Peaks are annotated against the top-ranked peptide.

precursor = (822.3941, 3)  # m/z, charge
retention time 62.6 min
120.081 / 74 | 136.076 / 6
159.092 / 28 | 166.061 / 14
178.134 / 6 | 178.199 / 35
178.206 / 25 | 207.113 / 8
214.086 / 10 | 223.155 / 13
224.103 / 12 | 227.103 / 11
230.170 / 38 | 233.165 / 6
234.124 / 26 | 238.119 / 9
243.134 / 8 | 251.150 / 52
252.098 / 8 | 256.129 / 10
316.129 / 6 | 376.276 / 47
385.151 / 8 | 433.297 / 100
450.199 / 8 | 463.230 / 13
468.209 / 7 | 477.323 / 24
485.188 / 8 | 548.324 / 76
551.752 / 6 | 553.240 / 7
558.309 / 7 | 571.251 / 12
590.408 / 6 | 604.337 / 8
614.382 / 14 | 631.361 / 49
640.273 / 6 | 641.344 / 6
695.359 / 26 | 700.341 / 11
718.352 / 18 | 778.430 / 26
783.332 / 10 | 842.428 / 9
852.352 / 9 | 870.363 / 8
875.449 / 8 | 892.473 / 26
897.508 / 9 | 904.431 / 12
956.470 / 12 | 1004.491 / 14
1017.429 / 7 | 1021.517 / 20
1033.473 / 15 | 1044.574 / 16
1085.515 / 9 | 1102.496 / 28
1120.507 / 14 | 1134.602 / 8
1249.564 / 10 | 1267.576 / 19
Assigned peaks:
120.081	F immonium
159.092	W immonium
223.155	a2
230.170	tag ion
238.119	internal PGT-H2O
243.134	internal LE
251.150	b2
256.129	internal PGT
316.129	internal WE
376.276	y1
433.297	y2
463.230	b4
468.209	internal PDPGT
548.324	y3
551.752	b10-H2O^2
571.251	internal PGTWE
631.361	y4-CH4SO
695.359	y4
700.341	b7-H2O
718.352	b7
778.430	y5-CH4SO
842.428	y5
892.473	y6-CH4SO
904.431	b8
956.470	y6
1021.517	y7-CH4SO
1033.473	b9
1085.515	y7
1102.496	b10-H2O
1120.507	b10
1134.602	y8-CH4SO
1249.564	b11-H2O
1267.576	b11
Possible peptides: {"LHPDPGTWESFLENFM[+15.9949]DGK[+229.1629]": "99%"}
Mods: oxidation on M16 and a TMT 6/10/11-plex tag on K19
Formula: C109[13C]4H162N25[15N]O34S
Precursor error: +1.3 ppm
Explained intensity: 70%
Bond coverage: 14 of 18
Precursor neutral mass: 2464.160 Da

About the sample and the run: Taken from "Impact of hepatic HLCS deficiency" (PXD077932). Origin (species): Mus musculus. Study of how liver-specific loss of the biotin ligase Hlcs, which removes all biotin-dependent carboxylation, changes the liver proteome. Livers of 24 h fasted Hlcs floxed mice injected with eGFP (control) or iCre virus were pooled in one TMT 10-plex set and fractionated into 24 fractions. Recorded for this sample: run type: fraction series; material: liver; genotype: Hlcs floxed; time: 24 h fasted; tmt mix: eGFP-injected control and iCre-injected Hlcs liver knockout; fraction: 1. Protease used: trypsin. These are HCD spectra acquired on Orbitrap Fusion Lumos.